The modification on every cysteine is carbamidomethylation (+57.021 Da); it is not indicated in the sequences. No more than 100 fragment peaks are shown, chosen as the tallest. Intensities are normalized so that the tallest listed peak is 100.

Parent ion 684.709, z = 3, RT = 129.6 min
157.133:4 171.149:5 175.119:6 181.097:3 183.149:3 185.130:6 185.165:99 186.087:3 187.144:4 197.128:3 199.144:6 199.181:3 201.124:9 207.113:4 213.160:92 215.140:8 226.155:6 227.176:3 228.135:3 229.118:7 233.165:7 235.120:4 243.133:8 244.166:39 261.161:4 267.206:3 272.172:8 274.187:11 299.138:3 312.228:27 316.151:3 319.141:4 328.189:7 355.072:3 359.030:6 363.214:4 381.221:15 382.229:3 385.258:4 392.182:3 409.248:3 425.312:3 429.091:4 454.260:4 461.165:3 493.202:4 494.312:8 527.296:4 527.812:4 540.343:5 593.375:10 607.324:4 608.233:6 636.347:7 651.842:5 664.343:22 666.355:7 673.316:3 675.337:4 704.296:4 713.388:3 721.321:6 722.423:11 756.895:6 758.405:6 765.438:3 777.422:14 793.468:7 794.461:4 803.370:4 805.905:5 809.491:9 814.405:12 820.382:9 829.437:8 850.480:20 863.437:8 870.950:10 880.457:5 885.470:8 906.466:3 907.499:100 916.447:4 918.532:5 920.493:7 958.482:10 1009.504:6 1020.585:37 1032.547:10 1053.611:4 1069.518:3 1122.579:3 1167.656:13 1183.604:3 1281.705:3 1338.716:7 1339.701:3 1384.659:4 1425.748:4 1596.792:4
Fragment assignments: 244.166: y2, 381.221: y3, 494.312: y4, 593.375: y5, 722.423: y6, 793.468: y7, 850.480: y8, 907.499: y9, 454.260: y9²⁺, 1020.585: y10, 1167.656: y11, 1281.705: y12, 1338.716: y13, 1425.748: y14, 713.388: y14²⁺, 756.895: y15²⁺, 814.405: y16²⁺, 870.950: y17²⁺, 920.493: y18²⁺, 213.160: b2, 312.228: b3, 425.312: b4, 540.343: b5, 885.470: b9, 1032.547: b10, 226.155: y2-H2O, 363.214: y3-H2O, 805.905: y16-NH3²⁺, 185.165: a2, 171.149: int VV-CO, 186.087: int GGA, 199.144: int VV, 201.124: int LD-CO, 228.135: int LGG, 229.118: int LD, 233.165: int FL-CO, 235.120: int HP, 261.161: int FL, 316.151: int LDS, 319.141: int GNF, 328.189: int VLD
Call: LVVLDSSGNFLGGAEVLHPK
Confidence in the match: confident
Modified residues: none; Calculated mass: 2051.1051 Da; Matched intensity: 67%; Source protein: Selenocysteine-specific elongation factor (selB, O67141); Residues: 323-342; Order taken from the database: L1-V2, P19-K20

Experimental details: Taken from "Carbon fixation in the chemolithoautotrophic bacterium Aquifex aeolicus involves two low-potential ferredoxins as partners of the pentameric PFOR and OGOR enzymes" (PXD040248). Species: Aquifex aeolicus. Proteolysis: trypsin. Peptides were fragmented with HCD and the spectra were recorded on Q Exactive.